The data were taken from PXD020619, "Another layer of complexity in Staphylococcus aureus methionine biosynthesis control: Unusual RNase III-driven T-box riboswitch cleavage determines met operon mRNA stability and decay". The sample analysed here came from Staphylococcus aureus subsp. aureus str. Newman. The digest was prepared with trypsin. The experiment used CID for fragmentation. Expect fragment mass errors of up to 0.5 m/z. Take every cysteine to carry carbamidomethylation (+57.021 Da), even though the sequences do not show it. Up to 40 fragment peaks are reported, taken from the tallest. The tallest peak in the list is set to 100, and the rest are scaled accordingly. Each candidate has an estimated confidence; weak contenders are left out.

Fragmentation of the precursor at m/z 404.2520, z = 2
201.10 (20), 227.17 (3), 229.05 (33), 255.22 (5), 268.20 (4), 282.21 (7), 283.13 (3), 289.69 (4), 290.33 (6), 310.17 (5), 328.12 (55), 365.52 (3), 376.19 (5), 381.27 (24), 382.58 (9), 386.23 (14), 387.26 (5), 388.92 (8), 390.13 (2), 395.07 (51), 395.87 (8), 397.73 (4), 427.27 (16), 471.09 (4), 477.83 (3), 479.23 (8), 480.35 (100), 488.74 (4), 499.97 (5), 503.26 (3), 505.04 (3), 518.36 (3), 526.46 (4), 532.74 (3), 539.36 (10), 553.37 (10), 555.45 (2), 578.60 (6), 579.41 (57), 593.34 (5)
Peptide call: DLVVVPR[Label:13C(6)15N(4)]
P(correct): 0.98
Chemical formula: C30[13C]6H64N6[15N]4O10 | Calculated monoisotopic mass: 806.4890 Da | Precursor mass error: +0.6 ppm | Share of listed intensity explained: 71% | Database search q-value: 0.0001 | Protein match: Small ribosomal subunit protein uS5 (rpsE, A6QJ75) | Neutral mass: 806.489 Da | Order not shown by the fragments: D1-L2, P6-R7
Interpreted peaks: 282.21 y(2) +PR[Label:13C(6)15N(4)] | 381.27 y(3) +V | 480.35 y(4) +V | 579.41 y(5) +V | 229.05 b(2) +DL | 328.12 b(3) +V | 427.27 b(4) +V | 526.46 b(5) +V | 310.17 b(3)-H2O | 201.10 a(2) | 395.07 p-H2O++